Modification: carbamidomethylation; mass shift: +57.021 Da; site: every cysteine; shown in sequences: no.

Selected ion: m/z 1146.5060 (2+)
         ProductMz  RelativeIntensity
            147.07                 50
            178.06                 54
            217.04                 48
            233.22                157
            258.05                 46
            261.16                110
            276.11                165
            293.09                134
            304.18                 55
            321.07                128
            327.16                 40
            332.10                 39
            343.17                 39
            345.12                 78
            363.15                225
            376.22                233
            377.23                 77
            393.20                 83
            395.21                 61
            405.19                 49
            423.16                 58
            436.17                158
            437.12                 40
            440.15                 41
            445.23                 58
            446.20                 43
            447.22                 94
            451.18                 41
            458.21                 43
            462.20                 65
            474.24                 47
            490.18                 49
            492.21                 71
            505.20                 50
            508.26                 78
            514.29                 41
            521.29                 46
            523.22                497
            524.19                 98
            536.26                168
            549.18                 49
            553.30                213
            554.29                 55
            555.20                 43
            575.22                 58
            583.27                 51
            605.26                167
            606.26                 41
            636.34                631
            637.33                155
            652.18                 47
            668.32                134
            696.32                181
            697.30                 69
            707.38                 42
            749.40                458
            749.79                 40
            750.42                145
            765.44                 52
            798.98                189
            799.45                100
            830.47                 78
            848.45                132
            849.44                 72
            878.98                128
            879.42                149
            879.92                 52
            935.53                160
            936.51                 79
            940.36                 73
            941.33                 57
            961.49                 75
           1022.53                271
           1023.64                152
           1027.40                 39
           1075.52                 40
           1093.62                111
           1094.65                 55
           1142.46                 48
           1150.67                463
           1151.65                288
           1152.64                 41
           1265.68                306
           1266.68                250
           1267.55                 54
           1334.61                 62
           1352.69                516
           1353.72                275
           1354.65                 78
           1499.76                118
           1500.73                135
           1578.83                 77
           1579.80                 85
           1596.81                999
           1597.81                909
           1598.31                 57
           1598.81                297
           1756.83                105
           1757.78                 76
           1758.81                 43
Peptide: LFDCCPFSDGASSVILCSEK - confident
PTMs: only the fixed ones | Formula: C97H150N24O34S3 | Theoretical neutral mass: 2290.9908 Da | Error: +2.9 ppm | Bond coverage: 18 of 19 | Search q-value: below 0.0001 | Protein match: Propanoyl-CoA C-acyltransferase (Nmar_1631, A9A649) | Species: Nitrosopumilus maritimus | Order taken from the database: L1-F2
What each peak is: 147.07 y(1)+; 233.22 a(2)+; 261.16 b(2)+; 276.11 y(2)+; 345.12 y(3)-H2O+; 363.15 y(3)+; 376.22 b(3)+; 377.23 b(3)+ 13C; 505.20 y(4)-H2O+; 508.26 a(4)+; 523.22 y(4)+; 524.19 y(4)+ 13C; 536.26 b(4)+; 636.34 y(5)+; 637.33 y(5)+ 13C; 668.32 a(5)+; 696.32 b(5)+; 697.30 b(5)+ 13C; 749.40 y(6)+; 765.44 a(6)+; 798.98 y(15)++; 830.47 y(7)-H2O+; 848.45 y(7)+; 849.44 y(7)+ 13C; 878.98 y(16)++; 935.53 y(8)+; 936.51 y(8)+ 13C; 940.36 b(7)+; 1022.53 y(9)+; 1023.64 y(9)+ 13C; 1027.40 b(8)+; 1075.52 y(10)-H2O+; 1093.62 y(10)+; 1094.65 y(10)+ 13C; 1142.46 b(9)+; 1150.67 y(11)+; 1151.65 y(11)+ 13C; 1265.68 y(12)+; 1266.68 y(12)+ 13C; 1334.61 y(13)-H2O+; 1352.69 y(13)+; 1353.72 y(13)+ 13C; 1499.76 y(14)+; 1500.73 y(14)+ 13C; 1578.83 y(15)-H2O+; 1579.80 y(15)-NH3+; 1596.81 y(15)+; 1597.81 y(15)+ 13C; 1756.83 y(16)+; 1757.78 y(16)+ 13C

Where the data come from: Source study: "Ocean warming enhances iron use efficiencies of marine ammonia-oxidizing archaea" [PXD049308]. This sample is of Nitrosopumilus maritimus SCM1 origin. The enzyme used for digestion was trypsin. Acquired on Orbitrap Fusion. Low-resolution MS/MS; allow 0.5 m/z on fragment masses.